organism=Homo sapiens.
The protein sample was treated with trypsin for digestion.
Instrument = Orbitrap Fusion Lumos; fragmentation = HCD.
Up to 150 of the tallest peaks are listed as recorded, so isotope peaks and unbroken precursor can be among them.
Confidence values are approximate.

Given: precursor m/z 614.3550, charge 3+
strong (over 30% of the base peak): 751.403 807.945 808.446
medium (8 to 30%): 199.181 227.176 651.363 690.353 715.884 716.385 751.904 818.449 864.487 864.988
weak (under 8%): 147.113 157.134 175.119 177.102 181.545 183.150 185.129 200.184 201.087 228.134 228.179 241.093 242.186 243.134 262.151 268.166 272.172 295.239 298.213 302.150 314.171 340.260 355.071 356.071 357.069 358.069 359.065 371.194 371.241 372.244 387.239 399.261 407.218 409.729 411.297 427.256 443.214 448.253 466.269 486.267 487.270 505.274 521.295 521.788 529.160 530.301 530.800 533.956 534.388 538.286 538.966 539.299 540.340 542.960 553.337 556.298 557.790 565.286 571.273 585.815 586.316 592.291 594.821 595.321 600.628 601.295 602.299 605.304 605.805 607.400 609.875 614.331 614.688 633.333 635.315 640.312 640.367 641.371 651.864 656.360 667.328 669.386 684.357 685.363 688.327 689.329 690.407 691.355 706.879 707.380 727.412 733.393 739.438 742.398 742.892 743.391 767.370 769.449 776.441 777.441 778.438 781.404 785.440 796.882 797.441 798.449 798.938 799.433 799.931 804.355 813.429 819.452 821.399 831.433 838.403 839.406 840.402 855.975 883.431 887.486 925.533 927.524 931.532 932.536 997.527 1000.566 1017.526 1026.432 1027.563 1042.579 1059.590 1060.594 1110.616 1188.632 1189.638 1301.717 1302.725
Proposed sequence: ILLAELEQLKGQGK[Carboxymethyl]SR
Probability correct: 75%
Other possibilities: nothing close
Precursor neutral mass: 1840.043 Da
Annotation: LA-CO internal 157.134 | y1 175.119 | LA internal 185.129 | a2 199.181 | a2 isotope 200.184 | AE internal 201.087 | b2 227.176 | b2 isotope 228.179 | LK internal 242.186 | EL internal 243.134 | y2 262.151 | LLA internal 298.213 | LAE internal 314.171 | b3 340.260 | LEQ internal 371.194 | y7 2+ 409.729 | b4 411.297 | LLAE internal 427.256 | AELE internal 443.214 | y3 448.253 | y8 2+ 466.269 | y4 505.274 | y9-H2O 2+ 521.295 | y9-NH3 2+ 521.788 | y9 2+ 530.301 | y9 2+ isotope 530.800 | y14 3+ 538.966 | y14 3+ isotope 539.299 | b5 540.340 | y10-H2O 2+ 585.815 | y10-H2O 2+ isotope 586.316 | y10 2+ 594.821 | y10 2+ isotope 595.321 | y5 633.333 | y11 2+ 651.363 | y11 2+ isotope 651.864 | y6 690.353 | y6 isotope 691.355 | y12-H2O 2+ 706.879 | y12-H2O 2+ isotope 707.380 | y12 2+ 715.884 | y12 2+ isotope 716.385 | y13-H2O 2+ 742.398 | y13-NH3 2+ 742.892 | y13-NH3 2+ isotope 743.391 | y13 2+ 751.403 | y13 2+ isotope 751.904 | y14-H2O 2+ 798.938 | y14-NH3 2+ 799.433 | y14-NH3 2+ isotope 799.931 | y14 2+ 807.945 | y14 2+ isotope 808.446 | y7 818.449 | y7 isotope 819.452 | y15-NH3 2+ 855.975 | y15 2+ 864.487 | y15 2+ isotope 864.988 | y8 931.532 | y8 isotope 932.536 | y9 1059.590 | y9 isotope 1060.594 | y10 1188.632 | y10 isotope 1189.638 | y11 1301.717 | y11 isotope 1302.725